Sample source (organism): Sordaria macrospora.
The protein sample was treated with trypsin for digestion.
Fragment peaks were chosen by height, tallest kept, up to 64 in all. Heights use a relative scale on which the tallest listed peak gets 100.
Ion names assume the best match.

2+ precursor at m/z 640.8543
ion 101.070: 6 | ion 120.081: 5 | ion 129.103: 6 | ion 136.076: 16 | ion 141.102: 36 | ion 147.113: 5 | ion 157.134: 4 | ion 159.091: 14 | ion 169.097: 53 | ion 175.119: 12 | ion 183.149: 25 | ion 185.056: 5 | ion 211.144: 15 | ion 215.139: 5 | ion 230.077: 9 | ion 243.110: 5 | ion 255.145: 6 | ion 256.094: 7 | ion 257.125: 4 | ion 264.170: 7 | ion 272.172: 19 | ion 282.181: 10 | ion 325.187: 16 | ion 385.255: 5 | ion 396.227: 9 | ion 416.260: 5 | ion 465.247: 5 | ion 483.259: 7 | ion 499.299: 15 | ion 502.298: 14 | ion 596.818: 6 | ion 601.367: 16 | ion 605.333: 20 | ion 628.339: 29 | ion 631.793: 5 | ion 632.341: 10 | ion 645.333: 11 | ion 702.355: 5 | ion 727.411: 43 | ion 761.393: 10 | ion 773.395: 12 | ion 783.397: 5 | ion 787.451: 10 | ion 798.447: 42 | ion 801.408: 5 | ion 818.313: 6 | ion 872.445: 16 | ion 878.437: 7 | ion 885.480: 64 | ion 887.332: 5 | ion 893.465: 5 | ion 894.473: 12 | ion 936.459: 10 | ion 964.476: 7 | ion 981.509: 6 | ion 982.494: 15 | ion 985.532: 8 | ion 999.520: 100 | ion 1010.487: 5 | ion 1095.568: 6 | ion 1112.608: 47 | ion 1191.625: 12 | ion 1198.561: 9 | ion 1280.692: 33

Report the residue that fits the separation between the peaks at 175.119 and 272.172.
The two peaks differ by 97.053; this matches proline (P), residue mass 97.053.

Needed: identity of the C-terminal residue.
Arginine, i.e. R.

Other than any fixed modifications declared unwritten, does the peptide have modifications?
No, none.

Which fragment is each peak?
| m/z | ion |
|---|---|
| 175.12 | y1+ +R |
| 272.17 | y2+ +P |
| 385.26 | y3+ +L |
| 499.30 | y4+ +N |
| 628.34 | y5+ +E |
| 727.41 | y6+ +V |
| 798.45 | y7+ +A |
| 885.48 | y8+ +S |
| 999.52 | y9+ +N |
| 1112.61 | y10+ +L |
| 605.33 | y11++ +P |
| 169.10 | b2+ +AP |
| 282.18 | b3+ +L |
| 396.23 | b4+ +N |
| 483.26 | b5+ +S |
| 255.15 | y2-NH3+ |
| 981.51 | y9-H2O+ |
| 982.49 | y9-NH3+ |
| 596.82 | y11-NH3++ |
| 264.17 | b3-H2O+ |
| 465.25 | b5-H2O+ |
| 878.44 | b9-H2O+ |
| 141.10 | a2+ |
| 632.34 | precursor-NH3++ |
| 1280.69 | precursor+ |
| 183.15 | int. PL-CO |
| 211.14 | int. PL |
| 325.19 | int. PLN |

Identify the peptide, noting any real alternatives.
APLNSAVENLPR [0.99]

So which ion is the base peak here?
For m/z 999.520, the assignment is y9+: the last 9 residues (NSAVENLPR), charge 1+.

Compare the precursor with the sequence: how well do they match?
Theoretical m/z 640.8515; mass error +4.4 ppm.